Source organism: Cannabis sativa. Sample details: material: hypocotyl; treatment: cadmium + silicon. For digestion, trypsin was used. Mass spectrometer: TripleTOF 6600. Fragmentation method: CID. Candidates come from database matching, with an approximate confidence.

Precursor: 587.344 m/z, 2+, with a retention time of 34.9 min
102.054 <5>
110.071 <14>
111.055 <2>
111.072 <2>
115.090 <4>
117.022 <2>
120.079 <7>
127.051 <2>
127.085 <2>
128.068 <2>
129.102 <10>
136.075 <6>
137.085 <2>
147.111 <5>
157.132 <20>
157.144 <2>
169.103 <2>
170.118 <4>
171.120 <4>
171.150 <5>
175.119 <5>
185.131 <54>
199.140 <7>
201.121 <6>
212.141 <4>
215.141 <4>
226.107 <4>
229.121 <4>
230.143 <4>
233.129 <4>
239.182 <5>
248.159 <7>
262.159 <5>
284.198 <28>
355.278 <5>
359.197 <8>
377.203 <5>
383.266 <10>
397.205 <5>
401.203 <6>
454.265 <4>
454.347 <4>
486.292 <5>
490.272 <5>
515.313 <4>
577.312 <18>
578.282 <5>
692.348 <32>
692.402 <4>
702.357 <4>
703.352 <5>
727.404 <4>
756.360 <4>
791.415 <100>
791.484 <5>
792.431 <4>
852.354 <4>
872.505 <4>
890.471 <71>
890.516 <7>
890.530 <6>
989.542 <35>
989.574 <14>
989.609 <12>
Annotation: 102.054: imm(E); 129.102: y1-H2O; 147.111: y1; 157.132: a2; 185.131: b2; 248.159: y2; 284.198: b3; 359.197: y3-H2O; 377.203: y3; 383.266: b4; 401.203: int. VVDS; 577.312: y5; 692.348: y6; 791.415: y7; 890.471: y8; 989.542: y9
Top candidate: ALVVVDSIETK - 99%
PTMs: none
Formula: C52H92N12O18
Backbone bonds with an ion: 8 of 10
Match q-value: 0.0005
Residues the ladder does not order: A1-L2, S7-I8